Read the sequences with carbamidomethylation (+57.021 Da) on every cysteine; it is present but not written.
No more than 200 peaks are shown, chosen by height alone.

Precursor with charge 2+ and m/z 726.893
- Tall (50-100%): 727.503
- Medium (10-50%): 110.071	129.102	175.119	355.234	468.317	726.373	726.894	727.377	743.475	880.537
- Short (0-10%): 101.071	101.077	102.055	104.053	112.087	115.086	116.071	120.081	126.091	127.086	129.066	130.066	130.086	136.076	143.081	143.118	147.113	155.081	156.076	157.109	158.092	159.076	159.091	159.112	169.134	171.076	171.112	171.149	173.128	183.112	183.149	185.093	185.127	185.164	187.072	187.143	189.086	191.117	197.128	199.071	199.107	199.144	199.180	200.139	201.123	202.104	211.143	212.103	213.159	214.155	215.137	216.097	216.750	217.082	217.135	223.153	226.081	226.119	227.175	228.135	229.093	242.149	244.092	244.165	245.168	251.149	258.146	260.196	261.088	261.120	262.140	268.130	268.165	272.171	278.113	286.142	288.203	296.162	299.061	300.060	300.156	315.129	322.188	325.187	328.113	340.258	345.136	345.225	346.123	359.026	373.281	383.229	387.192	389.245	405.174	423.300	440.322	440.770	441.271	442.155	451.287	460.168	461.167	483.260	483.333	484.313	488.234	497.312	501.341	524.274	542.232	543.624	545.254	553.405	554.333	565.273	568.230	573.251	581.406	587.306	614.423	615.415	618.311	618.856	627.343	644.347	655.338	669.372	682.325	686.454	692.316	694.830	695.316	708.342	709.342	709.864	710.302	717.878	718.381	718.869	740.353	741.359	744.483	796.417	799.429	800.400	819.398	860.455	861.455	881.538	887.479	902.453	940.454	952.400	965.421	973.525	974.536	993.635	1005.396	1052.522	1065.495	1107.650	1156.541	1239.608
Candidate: DTENIHGATLLLR
Confidence in the match: very high
Calculated mass: 1451.7732 Da | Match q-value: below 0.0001 | From protein: Zinc finger ZZ-type and EF-hand domain-containing protein 1 (Zzef1, Q5SSH7) | Residues: 722-734 | Neutral mass: 1451.771 Da | Order not shown by the fragments: T9-L11
Peak labels: y1 175.119, y2 288.203, y5 615.415, y6 686.454, y7 743.475, y8 880.537, y8++ 440.770, y9++ 497.312, y10 1107.650, y10++ 554.333, y11++ 618.856, y12++ 669.372, b2 217.082, b3 346.123, b4 460.168, b5 573.251, b6 710.302, y1-H2O 157.109, y1-NH3 158.092, b2-H2O 199.071, b3-H2O 328.113, b4-H2O 442.155, a2 189.086, a5 545.254, p-NH3++ 718.381, p++ 726.894, LLL internal 340.258, imm. E 102.055, imm. H 110.071, imm. R-NH3 112.087, y8++ 13C 441.271, b4 13C 461.167, y7 13C 744.483, y8 13C 881.538

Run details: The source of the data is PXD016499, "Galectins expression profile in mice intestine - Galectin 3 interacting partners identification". Sample species: Mus musculus. The sample: strain: C57BL/6; material: jejunum enterocytes. The digest was prepared with trypsin. How were the ions fragmented? By HCD.